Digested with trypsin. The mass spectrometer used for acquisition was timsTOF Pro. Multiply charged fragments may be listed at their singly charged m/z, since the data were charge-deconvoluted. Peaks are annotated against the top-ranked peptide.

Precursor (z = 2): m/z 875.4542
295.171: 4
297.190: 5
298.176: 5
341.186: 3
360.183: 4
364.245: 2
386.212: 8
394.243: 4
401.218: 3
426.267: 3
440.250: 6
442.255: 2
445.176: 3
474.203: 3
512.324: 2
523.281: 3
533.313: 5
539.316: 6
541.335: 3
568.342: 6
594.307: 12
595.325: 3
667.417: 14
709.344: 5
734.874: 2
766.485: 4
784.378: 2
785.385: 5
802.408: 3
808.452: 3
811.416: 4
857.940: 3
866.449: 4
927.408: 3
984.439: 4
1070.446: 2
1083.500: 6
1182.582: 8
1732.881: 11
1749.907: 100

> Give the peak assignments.
b3-18 295.171, int. PSI 298.176, y3 386.212, b4 426.267, int. PSIAA 440.250, y4 523.281, b6 568.342, y5 594.307, b7 667.417, y6 709.344, b8 766.485, y16-18^2+ 802.408, y16^2+ 811.416, p-18^2+ 866.449, y8 927.408, y9 984.439, y10 1083.500, y11 1182.582, p 1749.907

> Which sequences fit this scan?
KPSIAAVVGSMDAHPNR (prob. 0.99)

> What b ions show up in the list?
b4, b6, b7 and b8.

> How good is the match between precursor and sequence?
Calculated m/z 875.4569 implies an error of -3.0 ppm.

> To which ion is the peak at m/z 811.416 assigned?
For m/z 811.416, the assignment is y16^2+: the last 16 residues (PSIAAVVGSMDAHPNR), charge 2+.

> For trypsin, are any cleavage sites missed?
Zero missed sites.